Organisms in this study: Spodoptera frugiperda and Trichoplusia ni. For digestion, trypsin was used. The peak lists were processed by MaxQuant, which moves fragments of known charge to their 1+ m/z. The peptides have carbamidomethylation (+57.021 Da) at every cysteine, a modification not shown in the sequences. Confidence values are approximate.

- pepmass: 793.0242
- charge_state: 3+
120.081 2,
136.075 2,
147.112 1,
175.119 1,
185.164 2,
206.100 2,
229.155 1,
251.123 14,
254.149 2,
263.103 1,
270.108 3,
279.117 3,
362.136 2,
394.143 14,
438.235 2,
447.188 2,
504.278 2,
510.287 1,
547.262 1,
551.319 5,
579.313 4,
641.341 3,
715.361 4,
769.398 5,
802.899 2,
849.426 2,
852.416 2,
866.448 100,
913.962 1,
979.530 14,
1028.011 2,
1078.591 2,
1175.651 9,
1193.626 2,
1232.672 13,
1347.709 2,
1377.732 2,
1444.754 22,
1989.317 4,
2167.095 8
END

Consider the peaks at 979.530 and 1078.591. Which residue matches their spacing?
Measured gap 99.061 versus residue mass 99.068: a match to valine (V).

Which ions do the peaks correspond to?
866.448 -> y8 | 1444.754 -> y14 | 394.143 -> b3 | 251.123 -> a2 | 979.530 -> y9 | 1232.672 -> y12 | 1175.651 -> y11 | 769.398 -> y7 | 579.313 -> internal PDGPVL | 270.108 -> internal PDG | 279.117 -> b2 | 641.341 -> y5 | 120.081 -> imm. F | 849.426 -> y8-NH3 | 1347.709 -> y13 | 136.075 -> imm. Y | 254.149 -> internal GPV | 1078.591 -> y10 | 802.899 -> y15++ | 504.278 -> y4 | 175.119 -> y1 | 263.103 -> internal FD

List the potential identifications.
MFDYTDCPDGPVLPGAHSIER
Match confidence: 99%

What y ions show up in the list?
y1, y4, y5, y7, y8, y9, y10, y11, y12, y13, y14 and y15.

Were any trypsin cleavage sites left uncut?
Zero missed sites.